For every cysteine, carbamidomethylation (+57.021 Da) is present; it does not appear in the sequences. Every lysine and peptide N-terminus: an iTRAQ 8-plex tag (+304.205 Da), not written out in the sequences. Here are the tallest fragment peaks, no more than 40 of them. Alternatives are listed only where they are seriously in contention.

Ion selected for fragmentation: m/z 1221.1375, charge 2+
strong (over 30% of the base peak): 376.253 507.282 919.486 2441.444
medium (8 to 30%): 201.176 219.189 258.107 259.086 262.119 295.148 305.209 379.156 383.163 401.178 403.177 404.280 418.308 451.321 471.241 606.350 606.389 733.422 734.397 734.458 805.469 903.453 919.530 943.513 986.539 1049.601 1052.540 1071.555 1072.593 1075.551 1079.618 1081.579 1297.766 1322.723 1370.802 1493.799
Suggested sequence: AMVQANPQILQPMLQELGR
Assignment confidence: probable
Modifications: only the fixed ones
Elemental formula: C99[13C]7H181N30[15N]O30S2
Bond coverage: 7 of 18
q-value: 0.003
Protein match: DNA repair protein RAD23 (Ahy_A04g017094, A0A445D9W3)
Matched peaks:
376.25  b1
507.28  b2
606.35  b3
805.47  b5
919.49  b6
943.51  y8
1071.56  y9
1370.80  b10

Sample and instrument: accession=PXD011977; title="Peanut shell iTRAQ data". The sample comes from Arachis hypogaea. The sample: run type: fraction series; material: shell; extract: high-pH reversed-phase peptide fraction; itraq channels: mixed treatment conditions. Cleavage enzyme: trypsin. The data come from TripleTOF 5600.